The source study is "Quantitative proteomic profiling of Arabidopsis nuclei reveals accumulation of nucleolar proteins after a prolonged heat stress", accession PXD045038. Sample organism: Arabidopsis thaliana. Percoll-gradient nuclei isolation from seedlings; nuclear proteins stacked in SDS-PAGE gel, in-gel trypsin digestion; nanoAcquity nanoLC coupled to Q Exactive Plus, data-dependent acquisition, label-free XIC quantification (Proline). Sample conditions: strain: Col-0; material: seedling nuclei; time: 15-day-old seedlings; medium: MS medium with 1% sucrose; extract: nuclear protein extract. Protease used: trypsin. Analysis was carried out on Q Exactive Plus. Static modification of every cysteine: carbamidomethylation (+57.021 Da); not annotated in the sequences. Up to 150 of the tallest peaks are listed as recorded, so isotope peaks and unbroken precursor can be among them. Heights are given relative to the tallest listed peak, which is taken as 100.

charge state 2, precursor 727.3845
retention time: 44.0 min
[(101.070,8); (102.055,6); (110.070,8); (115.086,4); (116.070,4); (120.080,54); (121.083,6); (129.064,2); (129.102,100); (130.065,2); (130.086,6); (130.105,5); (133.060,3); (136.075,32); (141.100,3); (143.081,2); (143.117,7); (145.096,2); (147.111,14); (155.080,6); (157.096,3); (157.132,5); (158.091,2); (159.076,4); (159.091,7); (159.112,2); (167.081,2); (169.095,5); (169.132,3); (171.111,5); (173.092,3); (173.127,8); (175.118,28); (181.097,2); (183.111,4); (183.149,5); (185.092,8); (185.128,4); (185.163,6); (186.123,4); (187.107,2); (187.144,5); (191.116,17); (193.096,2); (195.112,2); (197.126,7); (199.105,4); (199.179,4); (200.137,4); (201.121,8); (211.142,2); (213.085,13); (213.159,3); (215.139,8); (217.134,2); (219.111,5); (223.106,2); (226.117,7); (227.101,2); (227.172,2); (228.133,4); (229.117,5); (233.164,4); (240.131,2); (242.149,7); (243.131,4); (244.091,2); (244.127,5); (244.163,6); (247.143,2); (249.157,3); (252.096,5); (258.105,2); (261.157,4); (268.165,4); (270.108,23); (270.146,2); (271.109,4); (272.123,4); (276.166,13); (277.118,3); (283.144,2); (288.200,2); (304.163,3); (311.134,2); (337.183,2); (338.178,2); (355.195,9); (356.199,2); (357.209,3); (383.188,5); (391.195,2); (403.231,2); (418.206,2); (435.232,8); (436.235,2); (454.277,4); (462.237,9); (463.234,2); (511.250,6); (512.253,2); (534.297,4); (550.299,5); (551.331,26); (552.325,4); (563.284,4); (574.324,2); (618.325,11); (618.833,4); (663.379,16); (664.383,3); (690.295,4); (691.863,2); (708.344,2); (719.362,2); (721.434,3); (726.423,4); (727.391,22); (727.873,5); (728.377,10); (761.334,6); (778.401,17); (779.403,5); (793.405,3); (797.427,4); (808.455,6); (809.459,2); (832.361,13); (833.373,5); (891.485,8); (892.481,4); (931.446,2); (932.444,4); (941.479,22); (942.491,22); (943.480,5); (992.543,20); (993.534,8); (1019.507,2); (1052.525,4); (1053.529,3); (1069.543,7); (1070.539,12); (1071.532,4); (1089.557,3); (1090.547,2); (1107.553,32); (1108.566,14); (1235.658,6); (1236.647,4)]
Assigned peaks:
102.055 imm. E
120.080 imm. F
121.083 imm. F isotope
158.091 y1-NH3
175.118 y1
191.116 a2
219.111 b2
304.163 y2
391.195 FKD internal
403.231 y3
462.237 b4
550.299 y4
563.284 b5
618.325 y10^2
663.379 y5
664.383 y5 isotope
691.863 y11^2
778.401 y6
779.403 y6 isotope
891.485 y7
892.481 y7 isotope
992.543 y8
1089.557 y9-H2O
1090.547 y9-NH3
1107.553 y9
1235.658 y10
Proposed peptide: AFKDTIDLFVER
Confidence: very strong
Matched intensity: 26%
Backbone bonds with an ion: 11 of 11
Neutral mass: 1452.754 Da
Residues the ladder does not order: none